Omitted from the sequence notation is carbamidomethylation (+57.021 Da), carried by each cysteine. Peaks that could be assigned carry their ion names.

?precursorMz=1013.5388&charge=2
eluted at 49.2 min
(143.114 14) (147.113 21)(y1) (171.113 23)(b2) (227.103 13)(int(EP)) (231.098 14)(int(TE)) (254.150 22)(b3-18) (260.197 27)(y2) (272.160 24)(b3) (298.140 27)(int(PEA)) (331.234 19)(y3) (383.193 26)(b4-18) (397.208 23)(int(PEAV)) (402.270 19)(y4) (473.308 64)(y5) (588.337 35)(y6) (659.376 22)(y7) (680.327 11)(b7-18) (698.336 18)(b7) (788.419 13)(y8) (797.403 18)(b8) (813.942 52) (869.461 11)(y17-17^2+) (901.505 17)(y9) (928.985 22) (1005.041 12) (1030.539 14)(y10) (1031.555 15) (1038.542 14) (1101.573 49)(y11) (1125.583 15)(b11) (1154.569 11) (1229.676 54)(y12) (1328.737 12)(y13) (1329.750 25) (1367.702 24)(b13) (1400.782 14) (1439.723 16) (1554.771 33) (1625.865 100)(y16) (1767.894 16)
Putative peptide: AVTEPEAVKAELEAN[Deamidated]AAAIK
Match confidence: almost certain, 98%
Could also be: none close
Mods: deamidation on N15
Elemental formula: C88H148N22O32
Monoisotopic mass: 2025.0630 Da
Precursor error: +0.0 ppm
Share of listed intensity explained: 75%
Bonds covered: 16 of 19
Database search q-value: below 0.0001
Source protein: 5-methyltetrahydropteroyltriglutamate--homocysteine S-methyltransferase (SMACR_05345, A0A8S8ZWH3)
Location: 370-389
Taxon: Sordaria macrospora
Precursor neutral mass: 2025.063 Da
Residues whose order the peaks leave open: A1-V2, P5-A7

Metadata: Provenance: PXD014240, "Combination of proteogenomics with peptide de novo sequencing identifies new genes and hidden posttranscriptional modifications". The material is from Sordaria macrospora. Sample conditions: strain: R19027 (wild type); genotype: wild type; genome: PRJNA391581; material: mycelium; time: 7 days; medium: BMM liquid medium; method: trypsin digestion, pH 8. For digestion, trypsin was used.